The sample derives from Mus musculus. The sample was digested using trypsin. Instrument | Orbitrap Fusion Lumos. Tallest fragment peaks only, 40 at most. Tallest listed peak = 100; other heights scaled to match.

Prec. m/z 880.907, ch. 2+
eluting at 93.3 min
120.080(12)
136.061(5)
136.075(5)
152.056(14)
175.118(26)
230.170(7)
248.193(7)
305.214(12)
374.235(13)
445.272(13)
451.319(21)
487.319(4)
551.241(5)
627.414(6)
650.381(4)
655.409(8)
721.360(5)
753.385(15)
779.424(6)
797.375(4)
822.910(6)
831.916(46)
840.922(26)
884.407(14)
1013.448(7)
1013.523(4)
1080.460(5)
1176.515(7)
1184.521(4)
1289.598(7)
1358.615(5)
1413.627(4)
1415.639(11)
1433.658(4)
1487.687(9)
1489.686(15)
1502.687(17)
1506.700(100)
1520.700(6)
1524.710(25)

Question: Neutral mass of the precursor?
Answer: In daltons, 1759.799, from (m/z − 1.00728) × 2.

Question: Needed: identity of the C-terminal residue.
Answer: Arginine (R)

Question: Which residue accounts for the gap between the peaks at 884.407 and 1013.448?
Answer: The separation is 129.041, consistent with glutamate (E) at residue mass 129.043.

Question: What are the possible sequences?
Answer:
- (+304.21)-S(+79.97)LYESFVSSSDR (99%)

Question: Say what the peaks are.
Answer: 120.080 [Imm-F], 136.075 [Imm-Y], 175.118 [y1], 305.214 [whole tag], 487.319 [b2-H3PO4], 551.241 [y5], 650.381 [b3-H3PO4], 779.424 [b4-H3PO4], 797.375 [y7], 831.916 [precursor-H3PO4^2], 884.407 [y8], 1013.448 [y9], 1013.523 [b6-H3PO4], 1176.515 [y10], 1289.598 [y11]